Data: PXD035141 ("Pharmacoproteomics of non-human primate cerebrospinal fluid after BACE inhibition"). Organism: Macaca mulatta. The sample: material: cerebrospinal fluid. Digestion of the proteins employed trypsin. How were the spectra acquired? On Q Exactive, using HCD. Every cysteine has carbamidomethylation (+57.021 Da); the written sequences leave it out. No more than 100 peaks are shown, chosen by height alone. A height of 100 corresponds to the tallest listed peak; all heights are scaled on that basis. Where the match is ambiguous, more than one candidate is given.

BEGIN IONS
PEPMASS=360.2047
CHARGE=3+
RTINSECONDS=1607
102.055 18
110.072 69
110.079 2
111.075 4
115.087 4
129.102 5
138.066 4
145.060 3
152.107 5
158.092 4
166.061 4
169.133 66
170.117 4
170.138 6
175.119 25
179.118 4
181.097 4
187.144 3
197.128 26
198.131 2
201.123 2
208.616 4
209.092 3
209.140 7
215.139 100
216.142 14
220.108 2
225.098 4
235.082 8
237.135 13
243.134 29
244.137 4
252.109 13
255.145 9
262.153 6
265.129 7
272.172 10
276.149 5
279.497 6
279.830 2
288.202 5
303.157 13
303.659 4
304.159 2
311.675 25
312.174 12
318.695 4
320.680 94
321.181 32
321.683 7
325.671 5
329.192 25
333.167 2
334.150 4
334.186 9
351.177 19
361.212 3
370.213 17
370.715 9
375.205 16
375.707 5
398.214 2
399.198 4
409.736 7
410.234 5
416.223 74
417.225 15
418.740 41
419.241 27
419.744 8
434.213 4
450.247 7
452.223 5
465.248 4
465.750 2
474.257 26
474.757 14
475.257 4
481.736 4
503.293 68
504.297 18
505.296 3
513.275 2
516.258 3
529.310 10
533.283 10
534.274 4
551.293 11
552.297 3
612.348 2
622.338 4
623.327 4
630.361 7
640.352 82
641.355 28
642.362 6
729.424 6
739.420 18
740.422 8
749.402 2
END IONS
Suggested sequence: LEPVHSQLR
Match probability: 99%
Other possibilities: none
Chemical formula: C47H79N15O14; Calculated mass: 1077.5931 Da; Precursor error: -0.8 ppm; Matched intensity: 72%; Cleavages seen: 6 of 8; Observed mass: 1077.592 Da; Residues the ladder does not order: L1-E2, S6-Q7
What each peak is: [(102.06, "imm E"), (110.07, "imm H"), (111.08, "imm H M+1"), (158.09, "y_1-NH3"), (169.13, "PV-CO internal"), (170.14, "PV-CO internal M+1"), (175.12, "y_1"), (197.13, "PV internal"), (198.13, "PV internal M+1"), (209.14, "VH-CO internal"), (215.14, "a_2"), (216.14, "a_2 M+1"), (225.10, "HS internal"), (237.14, "VH internal"), (243.13, "b_2"), (244.14, "b_2 M+1"), (279.50, "y_7^3"), (279.83, "y_7^3 M+1"), (288.20, "y_2"), (311.68, "y_5-H2O^2"), (312.17, "y_5-H2O^2 M+1"), (320.68, "y_5^2"), (321.18, "y_5^2 M+1"), (321.68, "y_5^2 M+2"), (334.19, "PVH internal"), (370.21, "y_6^2"), (370.72, "y_6^2 M+1"), (409.74, "y_7-H2O^2"), (410.23, "y_7-H2O^2 M+1"), (418.74, "y_7^2"), (419.24, "y_7^2 M+1"), (419.74, "y_7^2 M+2"), (452.22, "VHSQ internal"), (474.26, "y_8-H2O^2"), (474.76, "y_8-H2O^2 M+1"), (475.26, "y_8-H2O^2 M+2"), (503.29, "y_4"), (504.30, "y_4 M+1"), (505.30, "y_4 M+2"), (622.34, "y_5-H2O"), (623.33, "y_5-NH3"), (640.35, "y_5"), (641.36, "y_5 M+1"), (642.36, "y_5 M+2"), (739.42, "y_6"), (740.42, "y_6 M+1")]
Likely also present: VNHVTLSGPR (3+), giving y_2 272.17, y_3 329.19, b_3 351.18, y_4 416.22, b_4 450.25, y_5 529.31, b_5 551.29, y_7 729.42